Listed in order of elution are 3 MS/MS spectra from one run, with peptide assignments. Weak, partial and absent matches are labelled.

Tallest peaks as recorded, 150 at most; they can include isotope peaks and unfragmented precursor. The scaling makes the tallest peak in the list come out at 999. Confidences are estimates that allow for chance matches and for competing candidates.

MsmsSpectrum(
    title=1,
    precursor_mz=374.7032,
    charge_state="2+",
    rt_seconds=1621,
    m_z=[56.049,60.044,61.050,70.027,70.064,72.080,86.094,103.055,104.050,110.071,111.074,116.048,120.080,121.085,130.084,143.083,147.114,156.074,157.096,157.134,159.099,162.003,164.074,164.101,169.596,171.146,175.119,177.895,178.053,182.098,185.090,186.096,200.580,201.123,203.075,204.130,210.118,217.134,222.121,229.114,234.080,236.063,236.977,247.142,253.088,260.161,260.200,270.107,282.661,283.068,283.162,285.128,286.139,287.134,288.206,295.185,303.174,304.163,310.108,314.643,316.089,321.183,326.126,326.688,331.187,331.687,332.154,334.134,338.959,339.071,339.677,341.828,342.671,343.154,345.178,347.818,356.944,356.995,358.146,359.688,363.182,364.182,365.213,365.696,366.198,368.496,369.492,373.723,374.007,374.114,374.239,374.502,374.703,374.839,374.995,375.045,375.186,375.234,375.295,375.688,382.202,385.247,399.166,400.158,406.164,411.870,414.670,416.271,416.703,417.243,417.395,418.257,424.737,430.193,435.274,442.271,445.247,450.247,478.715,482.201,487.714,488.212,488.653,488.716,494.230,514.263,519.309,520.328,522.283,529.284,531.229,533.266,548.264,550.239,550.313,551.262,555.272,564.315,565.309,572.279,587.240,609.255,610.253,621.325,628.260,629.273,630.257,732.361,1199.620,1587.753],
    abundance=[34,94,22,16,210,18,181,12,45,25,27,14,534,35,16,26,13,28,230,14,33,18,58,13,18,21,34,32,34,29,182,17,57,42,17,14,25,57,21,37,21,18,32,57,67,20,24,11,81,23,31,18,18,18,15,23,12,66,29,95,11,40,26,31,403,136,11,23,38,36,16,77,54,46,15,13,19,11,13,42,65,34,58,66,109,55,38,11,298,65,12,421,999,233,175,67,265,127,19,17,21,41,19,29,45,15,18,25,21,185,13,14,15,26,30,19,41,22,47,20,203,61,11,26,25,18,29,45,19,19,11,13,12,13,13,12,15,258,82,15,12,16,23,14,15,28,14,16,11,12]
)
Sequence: unidentified

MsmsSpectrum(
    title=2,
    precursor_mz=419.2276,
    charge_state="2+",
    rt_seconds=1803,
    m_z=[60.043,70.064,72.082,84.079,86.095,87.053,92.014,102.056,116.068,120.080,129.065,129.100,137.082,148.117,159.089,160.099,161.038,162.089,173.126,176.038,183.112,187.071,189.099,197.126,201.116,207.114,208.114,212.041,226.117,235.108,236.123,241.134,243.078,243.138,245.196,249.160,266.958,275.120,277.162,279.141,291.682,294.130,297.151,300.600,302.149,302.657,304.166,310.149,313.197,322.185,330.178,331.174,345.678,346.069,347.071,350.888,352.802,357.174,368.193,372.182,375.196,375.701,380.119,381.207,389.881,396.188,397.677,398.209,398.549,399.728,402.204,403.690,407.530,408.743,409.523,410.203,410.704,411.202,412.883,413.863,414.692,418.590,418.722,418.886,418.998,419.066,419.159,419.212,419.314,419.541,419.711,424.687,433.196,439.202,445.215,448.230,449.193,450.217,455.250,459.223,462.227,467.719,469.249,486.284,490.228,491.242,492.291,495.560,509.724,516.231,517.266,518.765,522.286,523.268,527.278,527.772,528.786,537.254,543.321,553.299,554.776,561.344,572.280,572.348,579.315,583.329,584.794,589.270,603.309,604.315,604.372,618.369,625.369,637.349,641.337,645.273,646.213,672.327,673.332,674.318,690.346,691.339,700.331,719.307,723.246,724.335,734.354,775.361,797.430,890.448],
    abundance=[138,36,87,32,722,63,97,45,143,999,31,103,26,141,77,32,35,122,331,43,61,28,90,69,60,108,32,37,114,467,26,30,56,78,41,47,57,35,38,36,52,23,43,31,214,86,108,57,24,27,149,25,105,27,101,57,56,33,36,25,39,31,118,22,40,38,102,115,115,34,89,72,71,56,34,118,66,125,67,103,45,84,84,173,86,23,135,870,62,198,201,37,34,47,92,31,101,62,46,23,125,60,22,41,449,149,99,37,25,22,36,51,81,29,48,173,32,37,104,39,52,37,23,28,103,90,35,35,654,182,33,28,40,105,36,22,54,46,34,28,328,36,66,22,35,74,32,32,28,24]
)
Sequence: no reliable match

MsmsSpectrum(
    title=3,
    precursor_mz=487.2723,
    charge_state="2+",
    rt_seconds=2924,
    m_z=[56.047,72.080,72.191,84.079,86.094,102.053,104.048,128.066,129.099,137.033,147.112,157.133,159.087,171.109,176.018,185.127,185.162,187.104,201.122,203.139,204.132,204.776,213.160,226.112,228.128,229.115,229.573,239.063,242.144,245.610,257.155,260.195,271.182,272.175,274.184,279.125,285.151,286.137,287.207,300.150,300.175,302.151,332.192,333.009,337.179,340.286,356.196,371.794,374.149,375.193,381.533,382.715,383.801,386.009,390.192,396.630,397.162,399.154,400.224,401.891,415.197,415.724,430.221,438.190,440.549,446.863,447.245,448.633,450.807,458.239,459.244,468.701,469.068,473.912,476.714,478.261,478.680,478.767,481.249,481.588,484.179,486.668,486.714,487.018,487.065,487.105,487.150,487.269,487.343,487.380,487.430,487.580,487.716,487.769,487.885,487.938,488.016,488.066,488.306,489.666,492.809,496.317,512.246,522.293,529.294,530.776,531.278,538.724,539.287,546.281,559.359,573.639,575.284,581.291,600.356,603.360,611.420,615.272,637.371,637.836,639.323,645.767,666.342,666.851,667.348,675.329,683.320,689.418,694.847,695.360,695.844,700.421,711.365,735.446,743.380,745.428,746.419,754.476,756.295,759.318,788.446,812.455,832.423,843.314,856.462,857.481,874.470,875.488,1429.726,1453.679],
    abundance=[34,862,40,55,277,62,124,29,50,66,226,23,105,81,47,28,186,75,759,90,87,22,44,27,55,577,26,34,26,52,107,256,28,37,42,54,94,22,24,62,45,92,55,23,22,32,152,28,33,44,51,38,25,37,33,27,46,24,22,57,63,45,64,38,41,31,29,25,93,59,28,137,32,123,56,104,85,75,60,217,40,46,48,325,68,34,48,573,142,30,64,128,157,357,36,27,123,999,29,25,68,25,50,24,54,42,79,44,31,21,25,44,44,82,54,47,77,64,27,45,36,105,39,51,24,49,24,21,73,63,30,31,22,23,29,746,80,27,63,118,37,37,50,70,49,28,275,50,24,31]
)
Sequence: unassigned

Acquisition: The sample was prepared from Morus alba. Sample conditions: material: suspension culture cells; extract: total protein, phenol extraction, tryptic digest. The digestion used trypsin. Instrument used: 6550 iFunnel Q-TOF LC/MS. Fragmentation used: CID.